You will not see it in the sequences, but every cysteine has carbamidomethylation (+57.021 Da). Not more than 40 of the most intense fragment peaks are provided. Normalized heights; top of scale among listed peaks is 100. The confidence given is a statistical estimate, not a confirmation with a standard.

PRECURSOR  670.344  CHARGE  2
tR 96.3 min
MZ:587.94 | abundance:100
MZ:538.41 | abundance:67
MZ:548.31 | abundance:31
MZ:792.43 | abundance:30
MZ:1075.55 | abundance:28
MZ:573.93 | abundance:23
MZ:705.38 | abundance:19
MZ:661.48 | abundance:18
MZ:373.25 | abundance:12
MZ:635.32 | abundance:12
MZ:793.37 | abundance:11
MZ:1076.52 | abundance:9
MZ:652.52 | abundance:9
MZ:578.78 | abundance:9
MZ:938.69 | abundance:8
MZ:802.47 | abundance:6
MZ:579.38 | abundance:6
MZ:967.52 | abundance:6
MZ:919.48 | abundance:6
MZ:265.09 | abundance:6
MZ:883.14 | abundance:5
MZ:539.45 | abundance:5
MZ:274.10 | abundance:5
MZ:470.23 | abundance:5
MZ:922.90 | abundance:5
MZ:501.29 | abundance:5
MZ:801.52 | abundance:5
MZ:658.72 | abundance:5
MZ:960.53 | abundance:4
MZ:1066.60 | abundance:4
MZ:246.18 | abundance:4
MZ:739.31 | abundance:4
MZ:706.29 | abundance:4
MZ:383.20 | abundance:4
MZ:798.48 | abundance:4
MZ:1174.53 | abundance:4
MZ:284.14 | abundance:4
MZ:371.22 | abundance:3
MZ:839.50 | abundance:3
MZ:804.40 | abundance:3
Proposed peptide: CLVKGFSPADVF (very likely)
Formula: C62H94N14O17S
Theoretical neutral mass: 1338.6642 Da
Intensity explained: 78%
Bonds covered: 8 of 11
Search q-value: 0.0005
Cleavage: one end was not made by the enzyme
Residues the ladder does not order: C1-L2, G5-F6, P8-A9
Assigned peaks: 265.09 is y2, 548.31 is y5, 635.32 is y6, 839.50 is y8, 967.52 is y9, 1066.60 is y10, 274.10 is b2, 373.25 is b3, 501.29 is b4, 705.38 is b6, 792.43 is b7, 960.53 is b9, 1075.55 is b10, 538.41 is b10++, 1174.53 is b11, 587.94 is b11++, 578.78 is b11-H2O++, 246.18 is a2, 661.48 is parent-H2O++, 706.29 is b6 M+1, 793.37 is b7 M+1, 1076.52 is b10 M+1

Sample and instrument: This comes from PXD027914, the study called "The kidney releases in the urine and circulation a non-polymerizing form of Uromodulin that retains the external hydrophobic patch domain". The sample was obtained from Homo sapiens. Recorded for this sample: method: Orbitrap Fusion Lumos, chymotrypsin digest, CID. The sample was digested using chymotrypsin. Fragmentation: CID. Low-resolution MS/MS; allow 0.5 m/z on fragment masses.